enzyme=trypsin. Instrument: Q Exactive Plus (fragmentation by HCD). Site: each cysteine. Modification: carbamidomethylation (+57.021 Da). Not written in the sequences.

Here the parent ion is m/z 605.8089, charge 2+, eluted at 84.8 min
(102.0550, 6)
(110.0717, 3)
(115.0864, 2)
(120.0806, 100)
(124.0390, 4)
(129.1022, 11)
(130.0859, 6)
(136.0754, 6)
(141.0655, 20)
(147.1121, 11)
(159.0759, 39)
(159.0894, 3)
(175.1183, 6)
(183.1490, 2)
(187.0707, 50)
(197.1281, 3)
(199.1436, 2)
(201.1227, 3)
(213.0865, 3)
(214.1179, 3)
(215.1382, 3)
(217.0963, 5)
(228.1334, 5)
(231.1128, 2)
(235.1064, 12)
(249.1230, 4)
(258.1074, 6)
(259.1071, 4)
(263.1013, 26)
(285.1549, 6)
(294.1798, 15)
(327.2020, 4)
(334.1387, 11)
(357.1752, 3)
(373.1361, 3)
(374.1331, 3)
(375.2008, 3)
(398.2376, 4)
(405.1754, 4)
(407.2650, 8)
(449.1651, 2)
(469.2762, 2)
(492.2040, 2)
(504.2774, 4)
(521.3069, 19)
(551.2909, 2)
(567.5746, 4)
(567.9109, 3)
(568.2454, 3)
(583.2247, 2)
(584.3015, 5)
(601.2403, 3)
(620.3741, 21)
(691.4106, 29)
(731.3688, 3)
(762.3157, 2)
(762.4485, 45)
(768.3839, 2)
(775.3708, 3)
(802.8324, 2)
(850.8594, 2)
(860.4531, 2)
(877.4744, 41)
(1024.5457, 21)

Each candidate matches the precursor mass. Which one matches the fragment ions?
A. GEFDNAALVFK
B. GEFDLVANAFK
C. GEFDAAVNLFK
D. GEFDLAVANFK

Best fit: C
b and y ions matched in the spectrum: 8 for A, 8 for B, 12 for C and 8 for D.

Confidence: 99%
Annotation: {"102.0550": "E immonium", "120.0806": "F immonium", "129.1022": "y1-H2O", "130.0859": "y1-NH3", "147.1121": "y1", "159.0759": "a2", "187.0707": "b2", "214.1179": "internal-VN", "228.1334": "internal-NL", "235.1064": "internal-FD-CO", "258.1074": "internal-DAA", "263.1013": "internal-FD", "285.1549": "internal-AVN", "294.1798": "y2", "327.2020": "internal-VNL", "334.1387": "b3", "357.1752": "internal-DAAV", "375.2008": "internal-NLF", "398.2376": "internal-AVNL", "405.1754": "internal-FDAA", "407.2650": "y3", "449.1651": "b4", "504.2774": "y4-NH3", "521.3069": "y4", "620.3741": "y5", "691.4106": "y6", "762.4485": "y7", "860.4531": "y8-NH3", "877.4744": "y8", "1024.5457": "y9"}